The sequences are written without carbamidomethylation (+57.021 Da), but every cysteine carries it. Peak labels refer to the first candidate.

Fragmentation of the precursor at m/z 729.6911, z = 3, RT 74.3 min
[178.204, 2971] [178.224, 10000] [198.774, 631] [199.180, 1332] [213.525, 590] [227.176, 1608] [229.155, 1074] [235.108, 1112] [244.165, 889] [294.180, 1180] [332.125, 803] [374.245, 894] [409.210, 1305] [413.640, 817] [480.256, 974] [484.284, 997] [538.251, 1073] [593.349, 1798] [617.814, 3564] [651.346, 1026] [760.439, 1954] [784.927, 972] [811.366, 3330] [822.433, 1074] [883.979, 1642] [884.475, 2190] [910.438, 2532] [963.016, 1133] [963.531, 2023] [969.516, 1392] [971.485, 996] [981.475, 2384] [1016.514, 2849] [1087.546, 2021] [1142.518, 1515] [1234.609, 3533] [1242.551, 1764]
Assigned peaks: 294.180 y2 | 409.210 y3 | 484.284 b3 | 538.251 y4 | 651.346 y5 | 760.439 b5 | 811.366 y6 | 910.438 y7 | 981.475 y8 | 1242.551 y10
Best match: K(+114.04)LQLYGQTCAVCLEDFK
Match confidence: 99%
Mods: a diglycine remnant of ubiquitin on K1; Calculated mass: 2186.0500 Da; Error: +0.7 ppm; Backbone bonds with an ion: 10 of 16; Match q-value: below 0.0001; Species: Homo sapiens; Neutral mass: 2186.051 Da; Order not shown by the fragments: K1-Q3, L4-Y5, G6-Q7, T8-C9, F16-K17

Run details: The sample was obtained from Homo sapiens. Sample conditions: strain: HEK293T; material: cells; extract: K-ε-GG ubiquitin remnant peptide enrichment. Protease: trypsin. Spectra were acquired by HCD fragmentation; the instrument was Orbitrap Fusion Lumos.